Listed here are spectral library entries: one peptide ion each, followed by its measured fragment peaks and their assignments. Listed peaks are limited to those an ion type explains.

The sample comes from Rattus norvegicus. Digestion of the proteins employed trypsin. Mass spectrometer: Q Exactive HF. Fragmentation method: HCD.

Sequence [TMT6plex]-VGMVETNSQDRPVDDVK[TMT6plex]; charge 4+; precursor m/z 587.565
101.072 (7.28) [Imm-Q]
102.055 (27.75) [Imm-E]
104.053 (10.02) [Imm-M]
216.098 (9.87) [TN internal]
230.171 (38.63) [intact tag]
329.239 (7.27) [b1]
376.276 (73.55) [y1]
386.260 (33.89) [b2]
475.345 (28.01) [y2]
489.301 (14.35) [a3]
517.302 (100.00) [b3]
529.316 (17.98) [y7^2]
590.374 (22.59) [y3]
616.370 (65.61) [b4]
642.349 (8.07) [y9-17^2]
650.857 (24.93) [y9^2]
685.375 (6.45) [y10-18^2]
694.374 (46.92) [y10^2]
705.402 (13.08) [y4]
717.420 (8.01) [a5]
742.385 (6.65) [y11-18^2]
742.883 (12.45) [y11-17^2]
745.414 (44.39) [b5]
751.395 (30.30) [y11^2]
792.917 (6.67) [y12-18^2]
793.408 (13.10) [y12-17^2]
801.920 (21.40) [y12^2]
828.451 (5.66) [b6-18]
846.464 (7.47) [b6]
857.440 (5.99) [y13-18^2]
857.932 (10.95) [y13-17^2]
866.447 (5.82) [y13^2]
901.519 (10.40) [y6]
936.950 (5.73) [b15^2]
Confidence: 0.99

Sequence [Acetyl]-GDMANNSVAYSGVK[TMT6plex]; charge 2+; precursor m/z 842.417
104.053 (39.03) [Imm-M]
230.170 (27.55) [intact tag]
298.115 (7.12) [NNS-18 internal]
316.125 (6.73) [NNS internal]
318.112 (15.91) [a3]
346.107 (74.12) [b3]
376.276 (66.68) [y1]
417.144 (49.06) [b4]
475.346 (12.69) [y2]
531.189 (6.29) [b5]
532.366 (44.51) [y3]
619.399 (71.59) [y4]
628.205 (7.05) [b6-17]
645.231 (18.11) [b6]
714.253 (22.02) [b7-18]
732.262 (16.43) [b7]
782.462 (65.32) [y5]
853.500 (100.00) [y6]
952.571 (26.95) [y7]
1039.601 (21.22) [y8]
1153.645 (9.96) [y9]
1267.690 (7.96) [y10]
Confidence: 0.99

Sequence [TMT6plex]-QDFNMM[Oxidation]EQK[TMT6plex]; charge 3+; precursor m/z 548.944
101.071 (9.85) [Imm-Q]
102.055 (8.95) [Imm-E]
104.053 (30.93) [Imm-M]
120.081 (48.54) [Imm-F]
230.171 (62.26) [intact tag]
376.276 (100.00) [y1]
473.258 (23.93) [b2]
487.309 (17.19) [y2-17]
504.336 (42.36) [y2]
615.367 (14.97) [y3-18]
620.327 (17.64) [b3]
633.378 (45.23) [y3]
706.375 (6.06) [a4]
716.411 (19.27) [y4-64]
734.369 (73.51) [b4]
780.412 (15.09) [y4]
837.415 (8.70) [a5]
865.406 (23.13) [b5]
Confidence: 0.99

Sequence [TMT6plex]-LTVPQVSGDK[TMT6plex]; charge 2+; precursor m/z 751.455
101.072 (7.45) [Imm-Q]
226.119 (4.93) [PQ internal]
230.171 (64.00) [intact tag]
315.259 (13.65) [a1]
343.255 (33.63) [b1]
376.276 (72.11) [y1]
426.292 (4.16) [b2-18]
444.303 (48.16) [b2]
480.276 (5.73) [y7^2]
480.775 (5.83) [y7^2 13C]
491.307 (5.03) [y2]
515.376 (17.24) [a3]
525.361 (13.92) [b3-18]
543.371 (76.64) [b3]
548.328 (7.41) [y3]
635.357 (17.87) [y4]
734.418 (12.21) [y5]
742.451 (8.25) [precursor-18^2]
867.560 (6.60) [b6]
959.537 (100.00) [y7]
1058.603 (8.45) [y8]
1126.629 (11.81) [b9]
1159.658 (15.60) [y9]
Confidence: 0.99